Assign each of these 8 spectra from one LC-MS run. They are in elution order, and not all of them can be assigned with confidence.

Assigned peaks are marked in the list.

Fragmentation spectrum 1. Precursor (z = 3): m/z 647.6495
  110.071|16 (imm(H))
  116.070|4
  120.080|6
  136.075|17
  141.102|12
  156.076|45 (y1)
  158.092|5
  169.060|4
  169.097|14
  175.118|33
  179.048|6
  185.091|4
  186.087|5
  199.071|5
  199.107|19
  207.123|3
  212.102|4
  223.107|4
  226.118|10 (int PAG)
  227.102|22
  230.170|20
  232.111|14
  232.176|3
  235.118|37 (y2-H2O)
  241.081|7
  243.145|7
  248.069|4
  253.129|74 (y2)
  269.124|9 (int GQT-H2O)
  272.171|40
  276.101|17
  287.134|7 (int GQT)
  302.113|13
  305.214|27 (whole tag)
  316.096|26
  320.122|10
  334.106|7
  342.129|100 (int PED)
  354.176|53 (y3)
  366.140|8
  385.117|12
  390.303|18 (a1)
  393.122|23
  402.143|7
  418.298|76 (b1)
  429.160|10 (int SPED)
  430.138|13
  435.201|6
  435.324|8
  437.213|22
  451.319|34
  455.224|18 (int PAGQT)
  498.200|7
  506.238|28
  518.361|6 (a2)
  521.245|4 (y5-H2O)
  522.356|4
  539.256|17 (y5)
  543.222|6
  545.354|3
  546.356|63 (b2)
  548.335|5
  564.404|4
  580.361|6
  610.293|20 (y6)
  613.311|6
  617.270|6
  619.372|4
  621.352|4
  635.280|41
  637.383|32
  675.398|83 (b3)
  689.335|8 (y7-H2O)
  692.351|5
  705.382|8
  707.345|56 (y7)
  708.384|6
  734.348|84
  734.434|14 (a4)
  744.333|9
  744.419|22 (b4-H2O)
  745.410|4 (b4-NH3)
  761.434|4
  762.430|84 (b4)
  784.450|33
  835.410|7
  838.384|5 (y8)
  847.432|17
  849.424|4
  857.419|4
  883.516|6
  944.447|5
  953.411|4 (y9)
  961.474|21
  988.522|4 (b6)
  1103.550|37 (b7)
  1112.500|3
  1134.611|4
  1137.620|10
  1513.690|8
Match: [TMTpro]-LQESPEDMPAGQTPH, 0.99
Precursor mass error: -0.2 ppm; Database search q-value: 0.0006

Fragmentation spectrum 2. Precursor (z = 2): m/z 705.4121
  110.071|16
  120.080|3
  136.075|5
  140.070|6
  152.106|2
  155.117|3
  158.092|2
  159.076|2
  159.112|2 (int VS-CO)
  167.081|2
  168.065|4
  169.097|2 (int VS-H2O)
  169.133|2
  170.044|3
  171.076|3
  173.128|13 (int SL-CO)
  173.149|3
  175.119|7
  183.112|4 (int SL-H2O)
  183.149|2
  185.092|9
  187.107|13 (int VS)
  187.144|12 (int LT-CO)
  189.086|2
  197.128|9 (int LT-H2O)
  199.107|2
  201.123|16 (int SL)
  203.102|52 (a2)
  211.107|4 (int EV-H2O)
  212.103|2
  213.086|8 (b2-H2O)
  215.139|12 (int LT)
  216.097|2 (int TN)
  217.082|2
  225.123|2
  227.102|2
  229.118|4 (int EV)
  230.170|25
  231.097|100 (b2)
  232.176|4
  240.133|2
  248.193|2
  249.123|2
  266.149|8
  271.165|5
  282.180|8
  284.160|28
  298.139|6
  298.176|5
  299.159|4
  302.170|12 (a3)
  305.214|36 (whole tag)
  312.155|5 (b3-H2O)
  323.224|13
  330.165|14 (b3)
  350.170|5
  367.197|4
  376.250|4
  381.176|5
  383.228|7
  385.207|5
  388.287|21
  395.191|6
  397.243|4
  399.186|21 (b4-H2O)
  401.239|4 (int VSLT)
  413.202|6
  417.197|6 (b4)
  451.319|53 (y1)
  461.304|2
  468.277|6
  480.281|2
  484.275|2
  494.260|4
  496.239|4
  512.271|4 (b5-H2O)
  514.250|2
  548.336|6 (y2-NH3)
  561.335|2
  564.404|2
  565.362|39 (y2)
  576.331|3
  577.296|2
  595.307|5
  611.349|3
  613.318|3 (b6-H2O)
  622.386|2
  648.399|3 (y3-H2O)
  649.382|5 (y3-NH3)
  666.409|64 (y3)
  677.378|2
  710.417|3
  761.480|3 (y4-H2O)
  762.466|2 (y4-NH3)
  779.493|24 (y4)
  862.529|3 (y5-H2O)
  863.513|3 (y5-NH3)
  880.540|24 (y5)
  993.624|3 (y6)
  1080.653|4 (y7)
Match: TEVSLTLTNK[TMTpro], 0.99
Precursor mass error: -0.1 ppm; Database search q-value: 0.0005

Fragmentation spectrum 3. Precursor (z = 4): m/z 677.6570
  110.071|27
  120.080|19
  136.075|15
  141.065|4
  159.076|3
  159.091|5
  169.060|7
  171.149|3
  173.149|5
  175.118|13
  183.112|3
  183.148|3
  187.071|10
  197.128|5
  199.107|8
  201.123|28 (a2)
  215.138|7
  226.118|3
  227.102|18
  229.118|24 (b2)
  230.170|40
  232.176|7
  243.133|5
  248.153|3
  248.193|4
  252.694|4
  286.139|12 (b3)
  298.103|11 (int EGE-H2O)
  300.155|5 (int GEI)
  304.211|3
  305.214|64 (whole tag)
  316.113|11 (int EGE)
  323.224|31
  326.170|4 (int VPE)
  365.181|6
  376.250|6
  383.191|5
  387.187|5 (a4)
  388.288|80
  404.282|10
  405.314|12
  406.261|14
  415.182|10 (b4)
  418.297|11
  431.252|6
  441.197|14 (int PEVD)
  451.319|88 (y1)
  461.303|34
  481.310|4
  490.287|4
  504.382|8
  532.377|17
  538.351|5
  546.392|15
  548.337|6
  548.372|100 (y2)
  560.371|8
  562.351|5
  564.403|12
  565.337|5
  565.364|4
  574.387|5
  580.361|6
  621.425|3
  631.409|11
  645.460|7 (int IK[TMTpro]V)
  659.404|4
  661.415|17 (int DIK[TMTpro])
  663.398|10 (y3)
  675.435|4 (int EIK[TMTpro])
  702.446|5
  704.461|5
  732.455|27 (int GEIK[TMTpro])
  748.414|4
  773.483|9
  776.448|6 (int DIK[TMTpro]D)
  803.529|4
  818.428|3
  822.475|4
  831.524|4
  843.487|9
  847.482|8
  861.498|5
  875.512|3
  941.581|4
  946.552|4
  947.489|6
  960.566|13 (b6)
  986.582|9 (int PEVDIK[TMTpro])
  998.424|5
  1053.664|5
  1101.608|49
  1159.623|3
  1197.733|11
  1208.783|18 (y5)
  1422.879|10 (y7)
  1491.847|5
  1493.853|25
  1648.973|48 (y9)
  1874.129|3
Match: VEGEIK[TMTpro]VPEVDIK[TMTpro]DPK[TMTpro], 0.99
Precursor mass error: -0.0 ppm; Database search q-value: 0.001

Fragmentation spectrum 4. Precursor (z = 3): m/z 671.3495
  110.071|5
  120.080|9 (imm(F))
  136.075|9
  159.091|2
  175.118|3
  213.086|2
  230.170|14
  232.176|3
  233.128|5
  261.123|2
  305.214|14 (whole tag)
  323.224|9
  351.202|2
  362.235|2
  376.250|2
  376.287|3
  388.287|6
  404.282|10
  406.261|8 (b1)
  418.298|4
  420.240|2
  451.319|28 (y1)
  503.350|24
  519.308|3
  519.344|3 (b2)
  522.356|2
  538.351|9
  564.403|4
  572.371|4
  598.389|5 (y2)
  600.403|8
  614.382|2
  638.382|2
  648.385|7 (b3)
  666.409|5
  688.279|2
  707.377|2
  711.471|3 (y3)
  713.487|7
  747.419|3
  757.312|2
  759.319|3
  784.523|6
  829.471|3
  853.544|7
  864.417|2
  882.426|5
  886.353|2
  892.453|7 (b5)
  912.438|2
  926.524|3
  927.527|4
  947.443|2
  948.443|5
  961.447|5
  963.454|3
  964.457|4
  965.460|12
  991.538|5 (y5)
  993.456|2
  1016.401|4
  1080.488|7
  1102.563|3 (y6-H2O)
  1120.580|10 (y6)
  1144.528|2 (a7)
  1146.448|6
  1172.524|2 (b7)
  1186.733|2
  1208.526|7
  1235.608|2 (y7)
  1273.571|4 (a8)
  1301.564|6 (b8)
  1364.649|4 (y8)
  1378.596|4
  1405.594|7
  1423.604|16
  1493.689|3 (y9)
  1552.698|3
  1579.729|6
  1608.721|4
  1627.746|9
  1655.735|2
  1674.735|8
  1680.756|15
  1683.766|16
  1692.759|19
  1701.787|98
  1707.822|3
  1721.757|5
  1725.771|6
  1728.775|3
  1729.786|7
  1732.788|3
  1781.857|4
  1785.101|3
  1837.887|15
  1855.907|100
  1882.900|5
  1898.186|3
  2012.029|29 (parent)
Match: [TMTpro]-TLEEDEEELFK[TMTpro], carrying a sodium ion in place of a proton (+21.982 Da) at an undetermined site, 0.40; or something else, 0.60

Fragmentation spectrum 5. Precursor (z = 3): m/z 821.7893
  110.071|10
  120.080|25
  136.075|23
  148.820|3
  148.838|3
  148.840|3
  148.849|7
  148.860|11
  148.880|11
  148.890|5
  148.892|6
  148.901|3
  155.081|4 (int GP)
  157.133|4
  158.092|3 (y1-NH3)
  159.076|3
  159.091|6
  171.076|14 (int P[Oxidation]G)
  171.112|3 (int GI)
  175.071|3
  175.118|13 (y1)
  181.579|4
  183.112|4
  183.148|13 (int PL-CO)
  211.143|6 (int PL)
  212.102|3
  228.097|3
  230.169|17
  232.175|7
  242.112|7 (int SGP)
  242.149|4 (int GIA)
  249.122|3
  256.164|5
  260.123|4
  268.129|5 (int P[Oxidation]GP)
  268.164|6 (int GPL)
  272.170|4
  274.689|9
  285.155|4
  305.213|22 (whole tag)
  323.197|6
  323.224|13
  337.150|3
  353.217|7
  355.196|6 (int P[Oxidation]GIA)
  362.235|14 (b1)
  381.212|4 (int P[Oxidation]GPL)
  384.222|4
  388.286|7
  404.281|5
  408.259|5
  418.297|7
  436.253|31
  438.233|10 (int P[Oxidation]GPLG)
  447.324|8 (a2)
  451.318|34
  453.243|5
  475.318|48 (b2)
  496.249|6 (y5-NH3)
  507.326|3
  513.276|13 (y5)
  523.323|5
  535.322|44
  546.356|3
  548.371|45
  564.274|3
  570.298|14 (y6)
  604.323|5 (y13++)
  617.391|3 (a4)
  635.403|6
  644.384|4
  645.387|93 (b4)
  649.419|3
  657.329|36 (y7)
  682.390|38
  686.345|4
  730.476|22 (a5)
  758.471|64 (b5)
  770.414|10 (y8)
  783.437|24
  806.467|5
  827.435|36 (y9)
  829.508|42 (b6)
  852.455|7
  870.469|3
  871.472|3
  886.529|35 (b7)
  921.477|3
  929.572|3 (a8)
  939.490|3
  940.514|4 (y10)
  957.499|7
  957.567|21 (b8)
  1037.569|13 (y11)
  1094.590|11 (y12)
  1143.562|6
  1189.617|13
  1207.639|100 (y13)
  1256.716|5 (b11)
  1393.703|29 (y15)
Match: [TMTpro]-GLP[Oxidation]GIAGALGEP[Oxidation]GPLGISGPP[Oxidation]GAR, 0.70; or something else, 0.30

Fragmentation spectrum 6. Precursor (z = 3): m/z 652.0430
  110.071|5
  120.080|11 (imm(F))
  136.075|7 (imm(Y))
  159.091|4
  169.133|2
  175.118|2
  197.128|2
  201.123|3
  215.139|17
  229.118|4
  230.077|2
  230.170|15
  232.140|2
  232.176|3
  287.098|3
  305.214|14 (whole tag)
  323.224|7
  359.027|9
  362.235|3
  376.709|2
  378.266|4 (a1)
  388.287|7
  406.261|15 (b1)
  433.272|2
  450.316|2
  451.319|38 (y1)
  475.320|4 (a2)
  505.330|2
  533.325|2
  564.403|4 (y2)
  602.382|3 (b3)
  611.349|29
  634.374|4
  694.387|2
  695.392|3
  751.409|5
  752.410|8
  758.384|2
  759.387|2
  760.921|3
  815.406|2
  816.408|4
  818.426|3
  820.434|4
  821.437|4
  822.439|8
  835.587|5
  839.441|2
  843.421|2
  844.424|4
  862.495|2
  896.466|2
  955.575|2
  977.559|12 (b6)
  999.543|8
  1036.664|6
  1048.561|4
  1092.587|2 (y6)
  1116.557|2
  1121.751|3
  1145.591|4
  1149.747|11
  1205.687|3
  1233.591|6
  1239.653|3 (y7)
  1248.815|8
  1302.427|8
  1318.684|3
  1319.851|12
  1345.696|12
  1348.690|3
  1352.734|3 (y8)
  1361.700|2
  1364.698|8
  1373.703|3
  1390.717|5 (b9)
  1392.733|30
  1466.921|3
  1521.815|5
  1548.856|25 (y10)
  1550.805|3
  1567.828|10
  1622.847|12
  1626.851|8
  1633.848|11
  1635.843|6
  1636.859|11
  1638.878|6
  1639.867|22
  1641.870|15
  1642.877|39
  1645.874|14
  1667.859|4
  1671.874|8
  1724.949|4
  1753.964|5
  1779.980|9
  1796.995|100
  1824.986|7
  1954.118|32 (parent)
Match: [TMTpro]-TPVLFDVYEIK[TMTpro], carrying a sodium ion in place of a proton (+21.982 Da) at an undetermined site, 0.90

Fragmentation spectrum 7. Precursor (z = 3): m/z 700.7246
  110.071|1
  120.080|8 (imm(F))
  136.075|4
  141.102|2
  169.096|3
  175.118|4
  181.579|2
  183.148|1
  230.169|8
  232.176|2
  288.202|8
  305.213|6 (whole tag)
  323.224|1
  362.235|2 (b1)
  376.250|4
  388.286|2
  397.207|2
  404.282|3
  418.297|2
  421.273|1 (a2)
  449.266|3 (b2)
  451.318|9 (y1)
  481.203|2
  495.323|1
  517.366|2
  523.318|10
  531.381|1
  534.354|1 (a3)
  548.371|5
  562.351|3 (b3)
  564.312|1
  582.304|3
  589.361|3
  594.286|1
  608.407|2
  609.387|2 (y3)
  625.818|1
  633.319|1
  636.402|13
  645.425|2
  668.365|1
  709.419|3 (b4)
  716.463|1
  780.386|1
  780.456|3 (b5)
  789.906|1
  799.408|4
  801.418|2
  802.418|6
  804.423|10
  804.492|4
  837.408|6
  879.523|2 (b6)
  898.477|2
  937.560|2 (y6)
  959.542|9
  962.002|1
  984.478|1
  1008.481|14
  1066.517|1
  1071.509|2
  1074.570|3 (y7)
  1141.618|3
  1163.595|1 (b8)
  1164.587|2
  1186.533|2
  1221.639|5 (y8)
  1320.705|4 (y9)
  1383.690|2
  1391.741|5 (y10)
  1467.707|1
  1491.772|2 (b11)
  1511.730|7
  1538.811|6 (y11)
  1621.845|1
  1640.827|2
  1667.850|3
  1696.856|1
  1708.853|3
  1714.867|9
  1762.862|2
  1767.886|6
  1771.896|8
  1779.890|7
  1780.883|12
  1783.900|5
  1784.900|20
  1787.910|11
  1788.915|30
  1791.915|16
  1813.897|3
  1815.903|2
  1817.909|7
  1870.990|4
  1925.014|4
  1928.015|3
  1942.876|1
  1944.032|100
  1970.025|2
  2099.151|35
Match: [TMTpro]-GSIFAVFDSIQSAK[TMTpro] plus a sodium ion in place of a proton (+21.982 Da), site not determined, 0.40; or something else, 0.60

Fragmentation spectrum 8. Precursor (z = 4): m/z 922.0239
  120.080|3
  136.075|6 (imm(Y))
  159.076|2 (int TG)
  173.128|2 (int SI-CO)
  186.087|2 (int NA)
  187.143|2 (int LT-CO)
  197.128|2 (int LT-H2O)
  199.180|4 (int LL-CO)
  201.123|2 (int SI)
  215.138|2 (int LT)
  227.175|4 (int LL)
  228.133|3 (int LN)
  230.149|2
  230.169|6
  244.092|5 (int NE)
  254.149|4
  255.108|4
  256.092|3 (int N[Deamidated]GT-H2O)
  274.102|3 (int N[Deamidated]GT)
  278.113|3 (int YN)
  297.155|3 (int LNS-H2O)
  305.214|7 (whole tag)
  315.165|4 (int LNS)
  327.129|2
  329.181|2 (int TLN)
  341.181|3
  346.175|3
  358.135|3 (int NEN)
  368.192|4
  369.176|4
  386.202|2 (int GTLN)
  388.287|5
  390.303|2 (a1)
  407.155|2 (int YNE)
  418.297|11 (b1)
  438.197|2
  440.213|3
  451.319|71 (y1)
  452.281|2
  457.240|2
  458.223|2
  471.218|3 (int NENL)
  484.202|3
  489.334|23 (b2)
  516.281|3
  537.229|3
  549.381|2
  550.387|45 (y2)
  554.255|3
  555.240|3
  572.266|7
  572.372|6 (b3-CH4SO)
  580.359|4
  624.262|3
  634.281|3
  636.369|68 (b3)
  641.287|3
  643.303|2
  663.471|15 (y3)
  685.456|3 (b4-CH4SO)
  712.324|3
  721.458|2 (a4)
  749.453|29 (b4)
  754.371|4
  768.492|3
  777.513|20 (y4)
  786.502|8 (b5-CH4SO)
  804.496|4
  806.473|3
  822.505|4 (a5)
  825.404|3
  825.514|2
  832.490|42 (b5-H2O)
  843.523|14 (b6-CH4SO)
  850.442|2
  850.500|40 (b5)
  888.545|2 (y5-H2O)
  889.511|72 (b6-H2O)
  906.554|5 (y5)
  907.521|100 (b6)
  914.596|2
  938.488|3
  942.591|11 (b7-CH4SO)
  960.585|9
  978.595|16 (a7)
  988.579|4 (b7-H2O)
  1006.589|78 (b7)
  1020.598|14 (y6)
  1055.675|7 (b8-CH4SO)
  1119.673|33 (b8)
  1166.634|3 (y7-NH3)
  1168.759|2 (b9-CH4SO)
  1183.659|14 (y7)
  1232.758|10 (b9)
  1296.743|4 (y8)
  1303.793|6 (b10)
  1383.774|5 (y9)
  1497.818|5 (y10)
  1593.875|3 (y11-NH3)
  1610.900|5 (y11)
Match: [TMTpro]-LAM[Oxidation]LTGVLLAN[Deamidated]GTLNASILNSLYNENLVK[TMTpro], 0.70; or [TMTpro]-LAM[Oxidation]LTGVLLANGTLN[Deamidated]ASILNSLYNENLVK[TMTpro], 0.15

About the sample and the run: This sample is of Mus musculus origin. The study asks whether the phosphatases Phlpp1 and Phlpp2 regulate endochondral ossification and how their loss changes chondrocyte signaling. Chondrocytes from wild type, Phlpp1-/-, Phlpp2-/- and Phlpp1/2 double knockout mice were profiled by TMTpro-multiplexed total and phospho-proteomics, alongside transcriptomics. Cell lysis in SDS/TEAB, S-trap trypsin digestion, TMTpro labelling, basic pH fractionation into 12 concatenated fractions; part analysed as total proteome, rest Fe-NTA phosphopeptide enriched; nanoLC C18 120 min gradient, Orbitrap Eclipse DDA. Experimental condition: material: chondrocytes; extract: total protein (unenriched); fraction: 11. The proteins underwent trypsin digestion.